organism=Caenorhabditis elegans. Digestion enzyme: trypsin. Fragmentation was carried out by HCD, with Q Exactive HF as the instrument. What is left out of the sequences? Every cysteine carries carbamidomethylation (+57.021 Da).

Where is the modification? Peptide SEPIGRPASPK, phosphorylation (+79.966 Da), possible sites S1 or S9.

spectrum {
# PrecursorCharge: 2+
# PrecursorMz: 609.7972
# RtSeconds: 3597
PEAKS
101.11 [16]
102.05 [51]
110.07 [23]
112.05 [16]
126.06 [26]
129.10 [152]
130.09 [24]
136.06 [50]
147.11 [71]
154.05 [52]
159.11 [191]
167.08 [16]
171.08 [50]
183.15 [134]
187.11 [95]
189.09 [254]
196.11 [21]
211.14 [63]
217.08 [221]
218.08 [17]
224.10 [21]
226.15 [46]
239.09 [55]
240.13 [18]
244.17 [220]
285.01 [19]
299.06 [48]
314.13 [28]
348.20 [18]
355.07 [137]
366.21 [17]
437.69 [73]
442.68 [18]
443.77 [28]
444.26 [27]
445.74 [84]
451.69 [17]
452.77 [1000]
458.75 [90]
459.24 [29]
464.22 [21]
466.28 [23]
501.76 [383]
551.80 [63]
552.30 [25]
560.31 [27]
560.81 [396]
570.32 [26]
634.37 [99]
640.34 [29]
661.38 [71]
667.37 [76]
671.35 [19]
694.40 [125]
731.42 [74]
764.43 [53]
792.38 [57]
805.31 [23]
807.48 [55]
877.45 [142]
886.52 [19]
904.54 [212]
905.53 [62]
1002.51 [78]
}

Site assignment: S9 (SEPIGRPAS[Phospho]PK). When tested against b2 at 217.08, y9^2+ at 501.76 and y9 at 1002.51, the placement at S9 holds and the placement at S1 does not.

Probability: 99%
Matched peaks: 452.77 [y9-H3PO4^2+]; 560.81 [precursor-H3PO4^2+]; 501.76 [y9^2+]; 189.09 [a2]; 217.08 [b2]; 244.17 [y2]; 904.54 [y9-H3PO4]; 129.10 [y1-H2O]; 877.45 [b9-H3PO4]; 183.15 [int PI-CO]; 694.40 [y7-H3PO4]; 1002.51 [y9]; 147.11 [y1]; 211.14 [int PI]; 792.38 [y7]; 807.48 [y8-H3PO4]; 102.05 [imm(E)]; 226.15 [y2-H2O]; 640.34 [b6]; 314.13 [b3]; 130.09 [y1-NH3]; 218.08 [b2 isotope]; 101.11 [imm(K)]